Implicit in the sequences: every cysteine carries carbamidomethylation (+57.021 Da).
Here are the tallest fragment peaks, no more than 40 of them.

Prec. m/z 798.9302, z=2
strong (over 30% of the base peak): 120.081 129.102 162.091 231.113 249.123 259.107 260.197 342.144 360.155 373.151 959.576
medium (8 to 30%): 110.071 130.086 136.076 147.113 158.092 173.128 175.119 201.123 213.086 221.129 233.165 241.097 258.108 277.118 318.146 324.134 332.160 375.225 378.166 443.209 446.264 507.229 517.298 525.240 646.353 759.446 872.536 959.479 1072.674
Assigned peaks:
147.113  y1+ +K
260.197  y2+ +L
375.225  y3+ +D
446.264  y4+ +A
517.298  y5+ +A
277.118  b2+ +(ac)-FS
378.166  b3+ +T
525.240  b4+ +F
129.102  y1-H2O+
130.086  y1-NH3+
259.107  b2-H2O+
360.155  b3-H2O+
507.229  b4-H2O+
162.091  a1+
249.123  a2+
173.128  int(LS-CO)
201.123  int(LS)
258.108  int(AAD)
120.081  imm F
Interpretation: (ac)-FSTFLSLLEAADLK
Confidence: 99%
Chemical formula: C75H117N15O23
Theoretical neutral mass: 1595.8447 Da
Backbone bonds with an ion: 8 of 13
Protein: Periostin (POSTN, Q15063)
Protein positions: 509-522
Measured neutral mass: 1595.846 Da

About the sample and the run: Organism: Homo sapiens. Sample conditions: clinical group: histologically normal; time: adult; material: lung; extract: SDS-PAGE gel protein fractionation; method: gel fractionation, LTQ Orbitrap Elite; fraction: 11. Protein cleavage by trypsin. Precursors were fragmented using HCD.